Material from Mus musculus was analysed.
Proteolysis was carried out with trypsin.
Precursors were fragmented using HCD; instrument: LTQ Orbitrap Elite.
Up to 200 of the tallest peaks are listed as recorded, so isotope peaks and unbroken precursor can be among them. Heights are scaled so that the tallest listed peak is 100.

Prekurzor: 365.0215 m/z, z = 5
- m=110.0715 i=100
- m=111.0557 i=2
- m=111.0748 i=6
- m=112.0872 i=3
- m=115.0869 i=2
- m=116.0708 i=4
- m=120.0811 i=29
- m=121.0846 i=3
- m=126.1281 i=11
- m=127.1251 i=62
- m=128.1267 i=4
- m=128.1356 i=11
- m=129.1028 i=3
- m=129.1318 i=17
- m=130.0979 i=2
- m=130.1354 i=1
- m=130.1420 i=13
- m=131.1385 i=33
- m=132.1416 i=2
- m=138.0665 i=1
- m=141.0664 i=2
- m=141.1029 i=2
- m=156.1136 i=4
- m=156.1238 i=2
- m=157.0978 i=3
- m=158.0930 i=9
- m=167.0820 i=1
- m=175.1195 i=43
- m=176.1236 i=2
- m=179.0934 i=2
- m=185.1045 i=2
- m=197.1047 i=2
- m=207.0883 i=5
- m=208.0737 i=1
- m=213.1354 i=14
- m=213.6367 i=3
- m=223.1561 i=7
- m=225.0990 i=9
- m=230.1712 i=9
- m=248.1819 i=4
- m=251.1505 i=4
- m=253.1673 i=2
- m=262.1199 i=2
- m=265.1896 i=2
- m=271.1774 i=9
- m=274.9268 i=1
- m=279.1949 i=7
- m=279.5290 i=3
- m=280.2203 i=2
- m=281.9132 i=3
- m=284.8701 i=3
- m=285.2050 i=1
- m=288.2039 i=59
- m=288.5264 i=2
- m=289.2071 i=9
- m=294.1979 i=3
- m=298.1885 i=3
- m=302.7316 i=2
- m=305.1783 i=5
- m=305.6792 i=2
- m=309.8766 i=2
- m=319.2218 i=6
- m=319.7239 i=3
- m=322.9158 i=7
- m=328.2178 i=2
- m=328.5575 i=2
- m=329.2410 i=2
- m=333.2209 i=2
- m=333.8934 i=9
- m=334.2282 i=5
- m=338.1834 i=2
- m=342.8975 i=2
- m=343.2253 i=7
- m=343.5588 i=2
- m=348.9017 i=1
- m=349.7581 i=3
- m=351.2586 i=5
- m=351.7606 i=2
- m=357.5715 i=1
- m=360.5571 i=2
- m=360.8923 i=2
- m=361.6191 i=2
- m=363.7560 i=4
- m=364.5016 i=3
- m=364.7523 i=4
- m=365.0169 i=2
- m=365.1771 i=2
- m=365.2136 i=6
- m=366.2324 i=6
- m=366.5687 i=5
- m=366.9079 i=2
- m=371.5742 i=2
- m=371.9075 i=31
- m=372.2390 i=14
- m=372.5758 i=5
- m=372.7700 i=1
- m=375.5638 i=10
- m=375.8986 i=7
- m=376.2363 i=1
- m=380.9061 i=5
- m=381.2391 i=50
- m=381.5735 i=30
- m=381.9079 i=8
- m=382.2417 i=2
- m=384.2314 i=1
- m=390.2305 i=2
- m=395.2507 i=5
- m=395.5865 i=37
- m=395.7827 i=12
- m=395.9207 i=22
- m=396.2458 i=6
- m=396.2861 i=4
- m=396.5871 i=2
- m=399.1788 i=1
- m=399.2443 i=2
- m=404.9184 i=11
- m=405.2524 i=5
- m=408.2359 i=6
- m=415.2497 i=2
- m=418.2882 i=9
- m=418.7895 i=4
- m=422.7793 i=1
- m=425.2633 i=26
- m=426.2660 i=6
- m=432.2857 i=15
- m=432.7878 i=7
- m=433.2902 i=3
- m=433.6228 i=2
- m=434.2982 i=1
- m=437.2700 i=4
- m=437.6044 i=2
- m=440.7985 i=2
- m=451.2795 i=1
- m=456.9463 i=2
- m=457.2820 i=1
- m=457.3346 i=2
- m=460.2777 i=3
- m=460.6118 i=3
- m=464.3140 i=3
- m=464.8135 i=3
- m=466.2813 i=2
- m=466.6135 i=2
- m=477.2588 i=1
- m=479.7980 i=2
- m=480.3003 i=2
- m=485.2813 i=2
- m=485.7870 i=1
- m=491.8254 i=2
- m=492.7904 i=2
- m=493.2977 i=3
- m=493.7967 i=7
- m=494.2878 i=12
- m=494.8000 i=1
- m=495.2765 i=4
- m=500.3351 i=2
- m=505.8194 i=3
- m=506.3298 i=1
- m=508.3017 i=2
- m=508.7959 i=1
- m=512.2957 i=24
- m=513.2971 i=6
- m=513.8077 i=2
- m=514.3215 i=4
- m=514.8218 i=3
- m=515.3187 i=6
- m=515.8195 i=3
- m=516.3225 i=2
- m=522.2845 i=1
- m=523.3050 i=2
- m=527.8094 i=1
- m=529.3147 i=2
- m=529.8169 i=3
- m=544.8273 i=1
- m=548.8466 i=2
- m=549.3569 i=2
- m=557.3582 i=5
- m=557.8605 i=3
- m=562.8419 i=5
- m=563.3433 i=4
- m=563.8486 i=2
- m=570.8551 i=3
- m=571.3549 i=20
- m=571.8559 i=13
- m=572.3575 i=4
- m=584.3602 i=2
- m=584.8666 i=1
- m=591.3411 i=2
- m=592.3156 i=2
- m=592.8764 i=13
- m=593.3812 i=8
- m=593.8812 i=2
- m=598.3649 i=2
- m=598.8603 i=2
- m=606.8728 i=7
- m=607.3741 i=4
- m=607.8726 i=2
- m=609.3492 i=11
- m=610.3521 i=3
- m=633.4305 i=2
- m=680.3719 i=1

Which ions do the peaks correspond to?
y1 175.12
y2 288.20
y3 425.26
y3^2 213.14
y4 512.30
y5 609.35
y5^2 305.18
b3^2 440.80
b4^3 343.23
b5^2 571.35
b5^3 381.24
b6^2 606.87
b6^3 404.92
b7^3 437.27
b8^3 466.28
y1-NH3 158.09
y2-NH3 271.18
y3-NH3 408.24
y4-H2O 494.29
y5-H2O 591.34
b3-NH3^2 432.29
b4-NH3^2 505.82
b5-NH3^2 562.84
b6-NH3^2 598.36
precursor-NH3^5 361.62
int SH-CO 197.10
int SH-H2O 207.09
int HI-CO 223.16
int SH 225.10
int HI 251.15
int FN 262.12
int SHI 338.18
int HFN 399.18
imm(H) 110.07
imm(R-NH3) 112.09
imm(F) 120.08
whole tag 230.17
reporter 126.13
reporter 127.13
reporter 128.13
reporter 128.14
reporter 129.13
reporter 130.14
reporter 130.14
reporter 131.14
imm(H)+i 111.07
imm(F)+i 121.08
reporter+i 132.14
y1+i 176.12
y3^2+i 213.64
y2+i 289.21
y5^2+i 305.68
b4^3+i 343.56
b5^3+i 381.57
b5^3+2i 381.91
b5^3+3i 382.24
b6^3+i 405.25
y3+i 426.27
b3-NH3^2+i 432.79
b3-NH3^2+2i 433.29
b7^3+i 437.60
b8^3+i 466.61
y4+i 513.30
b5-NH3^2+i 563.34
b5-NH3^2+2i 563.85
b5^2+i 571.86
b5^2+2i 572.36
b6^2+i 607.37
b6^2+2i 607.87
y5+i 610.35

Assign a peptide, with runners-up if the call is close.
- (tmt)-K(tmt)RHFNAPSHIR	confident

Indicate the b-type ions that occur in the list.
b3, b4, b5, b6, b7 and b8.

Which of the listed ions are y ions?
y1, y2, y3, y4 and y5.

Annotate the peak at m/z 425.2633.
m/z 425.2633 is y3: the last 3 residues (HIR), charge 1+.

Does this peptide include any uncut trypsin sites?
The count is 2, after K1 and R2.